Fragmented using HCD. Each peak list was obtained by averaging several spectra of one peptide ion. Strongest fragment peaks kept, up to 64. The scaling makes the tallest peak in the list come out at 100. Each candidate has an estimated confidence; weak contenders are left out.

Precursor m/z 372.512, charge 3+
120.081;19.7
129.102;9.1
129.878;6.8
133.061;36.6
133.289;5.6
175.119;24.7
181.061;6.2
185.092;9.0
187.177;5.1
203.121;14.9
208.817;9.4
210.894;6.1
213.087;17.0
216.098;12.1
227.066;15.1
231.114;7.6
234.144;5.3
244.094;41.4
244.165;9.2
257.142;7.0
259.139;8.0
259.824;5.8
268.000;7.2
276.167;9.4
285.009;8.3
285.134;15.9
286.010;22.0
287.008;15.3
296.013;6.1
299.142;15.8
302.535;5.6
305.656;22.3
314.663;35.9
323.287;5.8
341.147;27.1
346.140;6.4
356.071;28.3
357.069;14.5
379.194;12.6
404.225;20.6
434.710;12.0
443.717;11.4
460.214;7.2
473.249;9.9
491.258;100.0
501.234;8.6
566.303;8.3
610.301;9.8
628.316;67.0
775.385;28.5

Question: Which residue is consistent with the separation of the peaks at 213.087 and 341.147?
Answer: Between the peaks lies a gap of 128.060, matching glutamine (Q), for which the residue mass is 128.059.

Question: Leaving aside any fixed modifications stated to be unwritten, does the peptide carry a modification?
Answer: The answer is no.

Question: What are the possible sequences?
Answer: PDQFHSQTR (near certain)

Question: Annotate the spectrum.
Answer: immonium F = 120.081, y1 = 175.119, a2 = 185.092, b2 = 213.087, internal-SQ = 216.098, internal-DQ = 244.094, internal-FH-CO = 257.142, y2-NH3 = 259.139, y2 = 276.167, internal-FH = 285.134, y5-H2O++ = 305.656, y5++ = 314.663, b3 = 341.147, y6-H2O++ = 379.194, y3 = 404.225, y4-H2O = 473.249, y4 = 491.258, y5-H2O = 610.301, y5 = 628.316, y6 = 775.385

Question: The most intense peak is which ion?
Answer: It is y4 at m/z 491.258: the last 4 residues (SQTR), charge 1+.

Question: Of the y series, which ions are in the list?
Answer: y1, y2, y3, y4, y5 and y6.

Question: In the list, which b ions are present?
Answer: b2 and b3.

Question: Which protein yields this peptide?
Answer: 2-oxoglutarate dehydrogenase E1 component (sucA, P0AFG3), residues 55 to 63.